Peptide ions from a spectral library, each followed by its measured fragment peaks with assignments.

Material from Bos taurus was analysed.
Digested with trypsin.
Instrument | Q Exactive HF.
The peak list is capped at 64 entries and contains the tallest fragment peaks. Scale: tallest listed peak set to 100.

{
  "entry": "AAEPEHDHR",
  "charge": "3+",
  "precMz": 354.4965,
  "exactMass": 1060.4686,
  "mz_array": [84.045, 84.081, 84.636, 86.097, 87.056, 88.040, 91.058, 102.055, 102.062, 106.147, 110.071, 112.087, 115.087, 129.102, 130.086, 143.082, 147.113, 158.092, 161.319, 166.113, 173.092, 175.119, 181.097, 197.127, 199.107, 201.087, 201.123, 209.090, 227.103, 233.951, 240.137, 253.091, 262.149, 267.676, 273.394, 281.648, 282.635, 285.009, 303.558, 312.178, 319.169, 322.173, 395.682, 400.243, 427.204, 428.193, 434.198, 442.192, 451.201, 479.187, 480.332, 564.259, 590.219, 790.347, 943.880, 954.028],
  "intensity_array": [25, 55, 10, 28, 10, 15, 13, 42, 8, 8, 35, 13, 77, 76, 11, 55, 24, 10, 7, 25, 25, 57, 12, 17, 19, 16, 14, 11, 13, 9, 10, 15, 25, 9, 9, 14, 29, 27, 17, 100, 9, 12, 76, 11, 13, 10, 21, 14, 53, 16, 8, 18, 23, 13, 13, 9],
  "label": ["E-H2O immonium", "", "", "", "", "D immonium", "", "E immonium", "", "", "H immonium", "R-NH3 immonium", "a2", "", "", "b2", "", "y1-NH3", "", "", "internal AE-CO", "y1", "", "", "internal EP-CO", "internal AE", "", "internal EP-H2O", "internal EP", "", "", "internal HD", "", "", "", "", "y4²⁺", "", "", "y2", "", "", "y6²⁺", "", "y3", "", "", "", "y7-H2O²⁺", "internal PEHD", "", "y4", "", "", "", ""]
}
Confidence: confident

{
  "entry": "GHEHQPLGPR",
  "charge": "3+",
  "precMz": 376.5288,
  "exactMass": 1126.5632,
  "mz_array": [84.045, 84.081, 86.097, 88.039, 101.071, 102.092, 110.071, 112.087, 115.086, 120.081, 122.071, 129.102, 130.086, 136.076, 147.113, 150.066, 166.060, 167.093, 175.119, 178.061, 195.088, 204.134, 212.967, 217.081, 230.151, 239.610, 245.076, 255.144, 257.139, 267.109, 272.171, 278.652, 279.154, 285.134, 295.124, 312.166, 314.136, 324.127, 329.192, 343.659, 347.181, 347.682, 351.841, 358.174, 358.676, 364.170, 370.852, 402.214, 419.240, 442.275, 461.187, 480.210, 539.328, 556.298, 589.232, 684.367],
  "intensity_array": [10, 11, 18, 3, 9, 14, 44, 5, 4, 4, 14, 11, 4, 5, 13, 11, 5, 44, 35, 37, 100, 3, 9, 13, 3, 8, 9, 9, 6, 3, 23, 17, 19, 11, 3, 3, 24, 5, 10, 2, 6, 9, 4, 44, 80, 3, 5, 2, 29, 5, 4, 3, 11, 71, 3, 3],
  "label": ["E-H2O immonium", "", "L/I immonium", "", "Q immonium", "", "H immonium", "R-NH3 immonium", "", "", "", "", "", "", "", "", "", "a2", "y1", "", "b2", "", "", "", "", "", "", "y2-NH3", "", "", "y2", "", "", "", "b5²⁺", "y3-NH3", "", "b3", "y3", "", "", "", "", "", "", "", "p-NH3³⁺", "", "", "y4", "b4", "", "y5", "", "", ""]
}
Confidence: confident

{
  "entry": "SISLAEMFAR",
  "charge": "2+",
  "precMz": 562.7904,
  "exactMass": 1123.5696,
  "mz_array": [84.081, 86.097, 87.056, 88.040, 102.055, 120.081, 128.108, 129.102, 130.086, 133.061, 136.076, 143.117, 147.112, 159.091, 166.086, 171.112, 173.128, 173.142, 175.118, 183.149, 185.164, 201.088, 201.123, 211.144, 215.139, 219.149, 232.140, 244.093, 246.155, 249.159, 270.112, 270.145, 277.154, 288.155, 302.112, 326.169, 331.207, 341.182, 355.233, 357.176, 376.192, 379.208, 383.232, 393.224, 419.263, 492.290, 513.792, 517.289, 524.265, 632.314, 653.307, 655.360, 724.343, 731.385, 735.400, 740.466, 768.440, 802.415, 816.439, 837.418, 881.520, 924.459, 924.674, 1026.575],
  "intensity_array": [3, 36, 2, 2, 2, 8, 2, 3, 3, 5, 5, 2, 4, 3, 1, 2, 100, 2, 10, 3, 2, 2, 36, 2, 2, 2, 3, 15, 2, 5, 2, 13, 5, 8, 2, 2, 3, 2, 2, 3, 3, 2, 2, 5, 3, 2, 2, 7, 11, 9, 15, 6, 30, 4, 2, 2, 7, 3, 2, 7, 4, 43, 2, 2],
  "label": ["", "L/I immonium", "", "", "E immonium", "F immonium", "", "", "", "", "", "", "", "", "", "", "a2", "", "y1", "", "", "internal AE", "b2", "", "", "", "", "", "y2", "", "", "b3-H2O", "", "b3", "", "", "", "", "", "", "", "", "b4-H2O", "y3", "", "", "", "", "y4", "", "y5", "", "y6", "", "", "", "", "", "", "", "", "y8", "", ""]
}
Confidence: confident